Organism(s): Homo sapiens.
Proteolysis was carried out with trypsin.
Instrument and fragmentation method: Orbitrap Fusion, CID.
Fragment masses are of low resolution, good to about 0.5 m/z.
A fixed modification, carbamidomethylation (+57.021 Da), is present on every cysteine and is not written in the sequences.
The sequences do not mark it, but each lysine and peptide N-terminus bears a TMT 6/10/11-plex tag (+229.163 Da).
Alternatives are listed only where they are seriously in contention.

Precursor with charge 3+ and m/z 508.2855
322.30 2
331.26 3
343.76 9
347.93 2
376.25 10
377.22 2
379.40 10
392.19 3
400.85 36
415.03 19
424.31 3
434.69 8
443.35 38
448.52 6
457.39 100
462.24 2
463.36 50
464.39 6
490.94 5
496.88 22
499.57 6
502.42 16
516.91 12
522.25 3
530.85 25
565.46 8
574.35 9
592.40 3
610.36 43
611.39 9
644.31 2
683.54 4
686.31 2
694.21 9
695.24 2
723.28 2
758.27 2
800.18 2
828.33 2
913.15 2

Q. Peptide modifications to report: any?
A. No, there is none to report.

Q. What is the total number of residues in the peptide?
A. The peptide is 9 residues long.

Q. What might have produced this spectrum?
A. GHFDNLFSK
P(correct): 0.99

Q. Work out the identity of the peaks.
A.
mz,ion
376.25,y1
463.36,y2
610.36,y3
424.31,b2
686.31,b4
343.76,b4++
800.18,b5
400.85,b5++
457.39,b6++
530.85,b7++
574.35,b8++
592.40,y3-H2O
502.42,precursor-H2O+++
377.22,y1 13C
464.39,y2 13C
611.39,y3 13C

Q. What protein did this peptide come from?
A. Protein MIS12 homolog (MIS12, Q9H081), residues 73 to 81.

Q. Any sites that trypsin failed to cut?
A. None present.

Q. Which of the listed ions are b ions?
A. b2, b4, b5, b6, b7 and b8.